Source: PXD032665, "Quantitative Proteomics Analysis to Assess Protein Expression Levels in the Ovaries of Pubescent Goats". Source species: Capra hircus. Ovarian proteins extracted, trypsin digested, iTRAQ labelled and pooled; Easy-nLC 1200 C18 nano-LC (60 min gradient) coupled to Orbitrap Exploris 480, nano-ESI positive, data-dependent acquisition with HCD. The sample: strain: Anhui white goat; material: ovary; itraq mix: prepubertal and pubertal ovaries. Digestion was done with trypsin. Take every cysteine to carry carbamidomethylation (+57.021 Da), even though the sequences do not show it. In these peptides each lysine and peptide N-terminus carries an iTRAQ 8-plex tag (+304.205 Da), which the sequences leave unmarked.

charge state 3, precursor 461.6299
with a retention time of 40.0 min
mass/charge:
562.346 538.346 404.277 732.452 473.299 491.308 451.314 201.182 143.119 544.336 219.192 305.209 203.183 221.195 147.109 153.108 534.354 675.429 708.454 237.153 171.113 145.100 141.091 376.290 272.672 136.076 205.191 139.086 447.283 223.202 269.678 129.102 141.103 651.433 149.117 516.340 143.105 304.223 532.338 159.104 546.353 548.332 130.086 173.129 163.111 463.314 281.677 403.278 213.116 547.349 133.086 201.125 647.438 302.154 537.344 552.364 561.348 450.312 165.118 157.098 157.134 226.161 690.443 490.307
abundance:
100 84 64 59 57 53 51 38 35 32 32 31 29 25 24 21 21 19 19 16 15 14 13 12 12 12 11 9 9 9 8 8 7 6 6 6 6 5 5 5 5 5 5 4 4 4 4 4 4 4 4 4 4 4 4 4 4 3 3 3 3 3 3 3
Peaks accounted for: 451.314 y_1 | 226.161 y_1++ | 538.346 y_2 | 269.678 y_2++ | 651.433 y_3 | 708.454 y_4 | 490.307 y_7++ | 404.277 b_1 | 491.308 b_2 | 562.346 b_3 | 675.429 b_4 | 732.452 b_5 | 690.443 y_4-H2O | 473.299 b_2-H2O | 544.336 b_3-H2O | 376.290 a_1 | 463.314 a_2 | 534.354 a_3 | 647.438 a_4 | 143.119 internal LG-CO | 171.113 internal LG | 305.209 cleaved tag
Proposed peptide: VSALGLSK (confidence 0.99)
Modifications: only the fixed ones; Molecular formula: C48[13C]14H111N15[15N]2O17; Calculated mass: 1381.8754 Da; Explained intensity: 63%; Bonds covered: 7 of 7; Neutral mass: 1381.868 Da